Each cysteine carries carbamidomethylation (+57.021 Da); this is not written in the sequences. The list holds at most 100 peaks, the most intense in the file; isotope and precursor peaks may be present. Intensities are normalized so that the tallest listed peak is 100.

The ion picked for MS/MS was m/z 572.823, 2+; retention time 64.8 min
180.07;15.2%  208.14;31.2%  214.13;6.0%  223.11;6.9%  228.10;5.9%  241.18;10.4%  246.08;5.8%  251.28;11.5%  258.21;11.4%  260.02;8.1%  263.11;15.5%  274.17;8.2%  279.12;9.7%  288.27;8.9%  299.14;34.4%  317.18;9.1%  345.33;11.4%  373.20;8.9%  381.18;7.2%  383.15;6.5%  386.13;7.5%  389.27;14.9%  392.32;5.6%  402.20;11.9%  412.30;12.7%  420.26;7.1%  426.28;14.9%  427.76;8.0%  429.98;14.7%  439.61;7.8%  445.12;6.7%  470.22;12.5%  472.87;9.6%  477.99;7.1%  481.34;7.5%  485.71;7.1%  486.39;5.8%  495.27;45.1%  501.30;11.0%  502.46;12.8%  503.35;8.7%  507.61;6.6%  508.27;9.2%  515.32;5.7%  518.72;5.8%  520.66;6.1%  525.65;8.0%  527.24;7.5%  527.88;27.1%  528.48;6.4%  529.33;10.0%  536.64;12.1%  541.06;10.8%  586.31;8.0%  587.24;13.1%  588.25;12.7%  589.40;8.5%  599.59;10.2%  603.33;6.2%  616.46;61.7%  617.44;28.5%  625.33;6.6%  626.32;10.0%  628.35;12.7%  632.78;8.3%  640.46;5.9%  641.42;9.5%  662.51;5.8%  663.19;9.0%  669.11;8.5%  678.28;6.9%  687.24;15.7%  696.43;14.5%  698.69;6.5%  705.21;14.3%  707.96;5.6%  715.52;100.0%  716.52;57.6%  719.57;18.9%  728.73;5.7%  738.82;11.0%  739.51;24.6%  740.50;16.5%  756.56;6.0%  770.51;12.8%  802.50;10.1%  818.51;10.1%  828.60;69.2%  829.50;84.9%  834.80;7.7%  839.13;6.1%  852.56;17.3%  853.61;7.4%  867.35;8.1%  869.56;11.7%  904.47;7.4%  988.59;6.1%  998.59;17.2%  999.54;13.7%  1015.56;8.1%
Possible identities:
#1 K[Formyl]CLVNLIEK | 60%
#2 [Formyl]-KCLVNLIEK | 30%
The site of the modification is ambiguous.
From protein: Complement factor B (CFB, P00751) | Taxon: Homo sapiens
Annotated peaks, assuming the first: 389.27: y3+, 502.46: y4+, 616.46: y5+, 715.52: y6+, 828.60: y7+, 988.59: y8+, 495.27: y8++, 317.18: b2+, 529.33: b4+, 756.56: b6+, 869.56: b7+, 998.59: b8+, 258.21: y2-H2O+, 299.14: b2-H2O+, 412.30: b3-H2O+, 625.33: b5-H2O+, 626.32: b5-NH3+, 852.56: b7-NH3+, 402.20: a3+, 617.44: y5+ iso1, 716.52: y6+ iso1, 853.61: b7-NH3+ iso1, 999.54: b8+ iso1

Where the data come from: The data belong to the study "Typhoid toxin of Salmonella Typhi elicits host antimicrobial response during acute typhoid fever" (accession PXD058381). The sample was obtained from Homo sapiens. The sample: material: blood plasma, immunodepleted of 14 abundant proteins. Proteins were cut into peptides with trypsin. Run on LTQ Orbitrap Elite, fragmented with CID. MS2 resolution: low (0.5 m/z tolerance).